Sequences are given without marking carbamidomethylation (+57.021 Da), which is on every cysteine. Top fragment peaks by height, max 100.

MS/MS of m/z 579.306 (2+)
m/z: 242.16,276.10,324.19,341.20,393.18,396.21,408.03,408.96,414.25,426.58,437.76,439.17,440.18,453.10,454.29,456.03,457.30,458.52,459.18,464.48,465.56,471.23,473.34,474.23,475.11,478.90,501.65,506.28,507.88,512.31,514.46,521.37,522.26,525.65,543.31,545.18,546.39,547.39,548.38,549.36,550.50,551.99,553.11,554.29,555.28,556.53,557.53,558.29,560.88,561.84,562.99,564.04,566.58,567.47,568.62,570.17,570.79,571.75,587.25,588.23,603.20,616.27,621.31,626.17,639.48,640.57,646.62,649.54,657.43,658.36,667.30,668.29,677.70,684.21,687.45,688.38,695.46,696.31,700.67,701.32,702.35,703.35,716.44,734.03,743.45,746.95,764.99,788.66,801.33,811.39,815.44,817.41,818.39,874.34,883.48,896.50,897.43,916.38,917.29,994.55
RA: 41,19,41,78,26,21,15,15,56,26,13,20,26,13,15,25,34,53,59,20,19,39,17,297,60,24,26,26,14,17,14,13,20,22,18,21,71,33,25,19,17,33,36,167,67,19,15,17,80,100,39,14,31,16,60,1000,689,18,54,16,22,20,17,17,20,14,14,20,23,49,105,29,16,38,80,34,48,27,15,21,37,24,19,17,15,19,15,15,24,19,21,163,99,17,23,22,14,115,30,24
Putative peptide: QLVDDIPTEK - 0.99
Modified residues: none
Calculated mass: 1156.5976 Da
Share of listed intensity explained: 47%
Cleavages seen: 5 of 9
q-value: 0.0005
Measured neutral mass: 1156.597 Da
Marked peaks:
b_2: 242.16
b_3-NH3: 324.19
b_3: 341.20
y_4-NH3: 457.30
y_4: 474.23
y_4 isotope: 475.11
b_5-NH3: 554.29
b_5-NH3 isotope: 555.28
parent-H2O^2: 570.17
y_5: 587.25
y_5 isotope: 588.23
b_6-NH3: 667.30
b_6-NH3 isotope: 668.29
y_6: 702.35
y_7: 817.41
y_7 isotope: 818.39
y_8: 916.38
y_8 isotope: 917.29
b_9-NH3: 994.55

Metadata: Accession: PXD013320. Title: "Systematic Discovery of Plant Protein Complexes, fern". Sample organism: Ceratopteris richardii. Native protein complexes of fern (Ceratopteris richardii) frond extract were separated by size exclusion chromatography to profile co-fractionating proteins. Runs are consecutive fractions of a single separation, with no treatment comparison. Sample details: run type: fraction series; material: frond extract; extract: native extract, size exclusion chromatography. Enzyme used for proteolysis: trypsin. Note that the instrument was Orbitrap Fusion. The fragment scans are low resolution (about ±0.5 m/z).